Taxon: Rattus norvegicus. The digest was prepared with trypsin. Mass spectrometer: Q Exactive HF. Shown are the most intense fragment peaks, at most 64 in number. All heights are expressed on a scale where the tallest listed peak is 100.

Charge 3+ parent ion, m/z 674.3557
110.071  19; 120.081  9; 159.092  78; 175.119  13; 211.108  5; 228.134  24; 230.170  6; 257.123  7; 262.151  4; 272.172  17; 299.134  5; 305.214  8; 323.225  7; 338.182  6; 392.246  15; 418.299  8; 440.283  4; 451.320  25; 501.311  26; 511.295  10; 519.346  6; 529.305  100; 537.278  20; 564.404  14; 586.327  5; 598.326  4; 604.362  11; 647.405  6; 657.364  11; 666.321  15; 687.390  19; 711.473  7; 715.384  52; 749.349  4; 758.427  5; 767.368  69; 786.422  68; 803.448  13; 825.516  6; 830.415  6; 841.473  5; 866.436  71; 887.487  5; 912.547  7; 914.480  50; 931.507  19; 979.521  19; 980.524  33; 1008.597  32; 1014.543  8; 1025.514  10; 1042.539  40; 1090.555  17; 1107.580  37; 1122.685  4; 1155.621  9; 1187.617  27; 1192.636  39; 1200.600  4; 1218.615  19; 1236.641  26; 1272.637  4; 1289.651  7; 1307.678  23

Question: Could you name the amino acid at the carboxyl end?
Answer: Arginine, written R.

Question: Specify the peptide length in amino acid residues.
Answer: 14 amino acid residues.

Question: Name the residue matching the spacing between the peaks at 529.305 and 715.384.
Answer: A difference of 186.079 is observed; it matches tryptophan (W), residue mass 186.079.

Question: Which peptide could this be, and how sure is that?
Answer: (+304.21)-SHWAQQLVTEFQSR
P(correct): 99%

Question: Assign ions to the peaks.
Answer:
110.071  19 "imm. H"; 120.081  9 "imm. F"; 159.092  78 "imm. W"; 175.119  13 "y1"; 211.108  5 "?"; 228.134  24 "?"; 230.170  6 "?"; 257.123  7 "int(QQ)"; 262.151  4 "y2"; 272.172  17 "?"; 299.134  5 "?"; 305.214  8 "cleaved tag"; 323.225  7 "?"; 338.182  6 "?"; 392.246  15 "b1"; 418.299  8 "?"; 440.283  4 "?"; 451.320  25 "?"; 501.311  26 "a2"; 511.295  10 "b2-H2O"; 519.346  6 "?"; 529.305  100 "b2"; 537.278  20 "y4"; 564.404  14 "?"; 586.327  5 "?"; 598.326  4 "?"; 604.362  11 "?"; 647.405  6 "?"; 657.364  11 "?"; 666.321  15 "y5"; 687.390  19 "a3"; 711.473  7 "?"; 715.384  52 "b3"; 749.349  4 "?"; 758.427  5 "a4"; 767.368  69 "y6"; 786.422  68 "b4"; 803.448  13 "?"; 825.516  6 "?"; 830.415  6 "?"; 841.473  5 "?"; 866.436  71 "y7"; 887.487  5 "?"; 912.547  7 "?"; 914.480  50 "b5"; 931.507  19 "?"; 979.521  19 "y8"; 980.524  33 "?"; 1008.597  32 "?"; 1014.543  8 "a6"; 1025.514  10 "b6-NH3"; 1042.539  40 "b6"; 1090.555  17 "y9-NH3"; 1107.580  37 "y9"; 1122.685  4 "?"; 1155.621  9 "b7"; 1187.617  27 "?"; 1192.636  39 "?"; 1200.600  4 "?"; 1218.615  19 "y10-NH3"; 1236.641  26 "?"; 1272.637  4 "?"; 1289.651  7 "y11-NH3"; 1307.678  23 "?"